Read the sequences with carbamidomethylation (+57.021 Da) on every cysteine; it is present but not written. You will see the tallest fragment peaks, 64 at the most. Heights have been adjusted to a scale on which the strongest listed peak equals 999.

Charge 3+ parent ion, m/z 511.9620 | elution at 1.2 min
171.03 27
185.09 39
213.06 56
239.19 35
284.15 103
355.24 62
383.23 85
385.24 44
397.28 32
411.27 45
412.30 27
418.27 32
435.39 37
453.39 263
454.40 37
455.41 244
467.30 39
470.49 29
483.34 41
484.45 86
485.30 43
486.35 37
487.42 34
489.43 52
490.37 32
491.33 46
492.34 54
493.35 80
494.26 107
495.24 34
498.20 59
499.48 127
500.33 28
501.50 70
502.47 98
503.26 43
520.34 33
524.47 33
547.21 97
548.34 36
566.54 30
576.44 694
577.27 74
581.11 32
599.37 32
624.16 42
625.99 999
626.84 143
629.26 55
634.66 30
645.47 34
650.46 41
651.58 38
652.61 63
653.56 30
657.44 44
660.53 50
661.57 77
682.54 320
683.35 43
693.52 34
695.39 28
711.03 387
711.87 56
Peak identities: 625.99 [y11^2], 576.44 [y10^2], 711.03 [y13^2], 682.54 [y12^2], 453.39 [y8^2], 455.41 [y12^3], 284.15 [b3], 383.23 [b4], 629.26 [b6], 695.39 [y6], 171.03 [b2]
Hits: {"LGIVMDPIAHINIK": "99%"}
PTMs: none; Calculated mass: 1532.8749 Da; Mass error: -7.0 ppm; Intensity explained: 55%; Observed mass: 1532.864 Da

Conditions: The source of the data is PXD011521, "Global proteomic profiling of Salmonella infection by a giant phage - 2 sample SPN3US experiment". The peptides result from digestion with trypsin. The data come from LTQ Orbitrap Velos. Expect fragment mass errors of up to 0.5 m/z.